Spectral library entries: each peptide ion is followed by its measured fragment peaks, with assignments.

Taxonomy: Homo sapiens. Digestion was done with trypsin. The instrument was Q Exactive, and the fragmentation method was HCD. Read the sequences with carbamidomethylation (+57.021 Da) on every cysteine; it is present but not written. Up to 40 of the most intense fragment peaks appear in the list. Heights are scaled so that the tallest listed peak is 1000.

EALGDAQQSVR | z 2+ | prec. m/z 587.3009
84.045(145) immonium E-H2O
84.082(166)
86.097(1000) immonium L/I
101.072(75) immonium Q
102.056(102) a1
104.054(61)
110.072(340)
115.087(76)
120.081(78)
127.087(92)
129.103(259)
136.076(114)
141.102(72)
147.113(93)
149.024(66)
155.082(156)
157.134(82)
158.093(53) y1-NH3
169.097(73)
173.092(239) a2
175.119(298) y1
183.077(110) b2-H2O
201.087(242) b2
240.135(56)
268.164(59)
274.189(72) y2
286.142(69) int. LGD
301.142(448)
309.204(225)
350.689(59)
361.218(98) y3
460.241(66)
472.253(56) y4-NH3
489.279(80) y4
600.308(62) y5-NH3
617.341(62) y5
688.375(280) y6
803.400(150) y7
804.392(54)
860.426(257) y8
Match probability: 99%

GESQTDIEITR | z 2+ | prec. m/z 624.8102
101.072(155) immonium Q
102.056(160) immonium E
105.067(349)
110.072(92)
124.040(97)
129.103(106)
136.076(472)
141.066(407)
159.077(631) a2
167.056(95)
175.119(380) y1
181.061(129)
187.072(761) b2
199.072(134)
216.098(410) int. SQ
225.043(181)
235.145(487)
239.095(223)
256.093(109) b3-H2O
259.140(158) y2-NH3
263.139(226)
273.120(139)
274.103(85) b3
276.167(279) y2
299.062(105)
318.179(111)
389.251(415) y3
433.206(114)
459.209(101) int. TDIE
479.253(115) y8-H2O++
518.295(606) y4
604.268(134)
631.379(855) y5
746.406(679) y6
821.464(93)
847.454(1000) y7
888.419(94)
958.488(191) y8-NH3
975.514(108) y8
1062.544(226) y9
Match probability: 99%